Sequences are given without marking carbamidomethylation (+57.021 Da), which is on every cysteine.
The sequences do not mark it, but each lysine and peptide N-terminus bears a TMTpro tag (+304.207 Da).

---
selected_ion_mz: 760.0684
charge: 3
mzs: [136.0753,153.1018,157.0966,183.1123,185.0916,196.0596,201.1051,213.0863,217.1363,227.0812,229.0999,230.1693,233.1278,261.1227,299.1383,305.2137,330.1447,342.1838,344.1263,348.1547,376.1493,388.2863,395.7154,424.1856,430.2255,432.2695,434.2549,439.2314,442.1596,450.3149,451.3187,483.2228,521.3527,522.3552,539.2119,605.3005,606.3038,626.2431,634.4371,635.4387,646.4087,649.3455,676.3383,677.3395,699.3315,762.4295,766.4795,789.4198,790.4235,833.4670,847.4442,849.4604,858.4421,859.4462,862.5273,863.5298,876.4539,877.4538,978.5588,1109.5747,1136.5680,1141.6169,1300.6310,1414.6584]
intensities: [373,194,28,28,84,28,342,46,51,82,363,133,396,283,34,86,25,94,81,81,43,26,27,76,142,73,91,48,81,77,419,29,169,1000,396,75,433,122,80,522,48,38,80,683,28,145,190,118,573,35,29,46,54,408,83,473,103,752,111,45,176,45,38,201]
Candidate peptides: {"EGDAISPYYDPMIAK": "very strong, 99%"}
Modified residues: only the fixed ones | Molecular formula: C91[13C]14H162N18[15N]4O31S | Explained intensity: 79% | Bonds covered: 12 of 14 | Order taken from the database: G2-D3, P7-Y8
Fragment matches:
Imm-Y 136.0753
internal SP-CO 157.0966
internal SP 185.0916
internal PM-CO 201.1051
internal DP 213.0863
internal PM 229.0999
internal PY-CO 233.1278
internal PY 261.1227
tag ion 305.2137
internal SPY-H2O 330.1447
internal PMI 342.1838
internal DPM 344.1263
internal SPY 348.1547
internal YDP 376.1493
internal PYY 424.1856
y5²⁺ 432.2695
b1 434.2549
internal YYD 442.1596
y1 451.3187
y2 522.3552
internal PYYD 539.2119
b3 606.3038
y3 635.4387
a4 649.3455
b4 677.3395
a5 762.4295
y4 766.4795
b5 790.4235
a6 849.4604
b6-H2O 859.4462
y5 863.5298
b6 877.4538
y6 978.5588
y7 1141.6169
b9 1300.6310

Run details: Proteins were subjected to digestion with trypsin. What were the spectra measured on? Orbitrap Exploris 480. The software merged each recognised isotope cluster into one peak at charge 1.